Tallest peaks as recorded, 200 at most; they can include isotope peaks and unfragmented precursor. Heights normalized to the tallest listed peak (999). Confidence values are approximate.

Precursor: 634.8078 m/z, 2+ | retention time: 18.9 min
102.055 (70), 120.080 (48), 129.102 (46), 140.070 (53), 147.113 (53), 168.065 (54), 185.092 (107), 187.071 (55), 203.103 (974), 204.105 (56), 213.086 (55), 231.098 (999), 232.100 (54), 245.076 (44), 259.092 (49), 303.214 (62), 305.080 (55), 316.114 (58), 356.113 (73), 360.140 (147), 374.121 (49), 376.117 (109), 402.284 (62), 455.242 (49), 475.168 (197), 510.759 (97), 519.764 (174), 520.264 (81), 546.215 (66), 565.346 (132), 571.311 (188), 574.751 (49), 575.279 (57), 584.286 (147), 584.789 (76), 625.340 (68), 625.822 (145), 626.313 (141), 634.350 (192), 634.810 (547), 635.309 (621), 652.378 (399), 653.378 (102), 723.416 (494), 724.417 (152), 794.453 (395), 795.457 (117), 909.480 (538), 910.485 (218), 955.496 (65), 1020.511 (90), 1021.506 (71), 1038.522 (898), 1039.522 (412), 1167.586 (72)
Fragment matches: y1+ +K 147.113 | y2+ +R 303.214 | y3+ +V 402.284 | y4+ +Y 565.346 | y5+ +S 652.378 | y6+ +A 723.416 | y7+ +A 794.453 | y8+ +D 909.480 | y8++ 455.242 | y9+ +E 1038.522 | y9++ 519.764 | y10++ +E 584.286 | b2+ +TE 231.098 | b3+ +E 360.140 | b4+ +D 475.168 | y1-H2O+ 129.102 | y9-H2O+ 1020.511 | y9-H2O++ 510.759 | y10-H2O++ 575.279 | b2-H2O+ 213.086 | a2+ 203.103 | precursor++ 634.810 | internal DA 187.071 | internal ED 245.076 | internal EE 259.092 | internal EDA 316.114 | internal EED 374.121 | Imm-E 102.055 | a2+ isotope 204.105 | b2+ isotope 232.100 | y9++ isotope 520.264 | y10++ isotope 584.789 | precursor++ isotope 635.309 | y5+ isotope 653.378 | y6+ isotope 724.417 | y7+ isotope 795.457 | y8+ isotope 910.485 | y9-H2O+ isotope 1021.506 | y9+ isotope 1039.522
Peptide candidates:
1. TEEDAASYVRK (very strong)
Precursor mass error: -2.7 ppm
Bonds covered: 10 of 10
Organism: Homo sapiens
Observed mass: 1267.601 Da

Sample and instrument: The biological material was derived from Homo sapiens. The peptide ions were fragmented by HCD.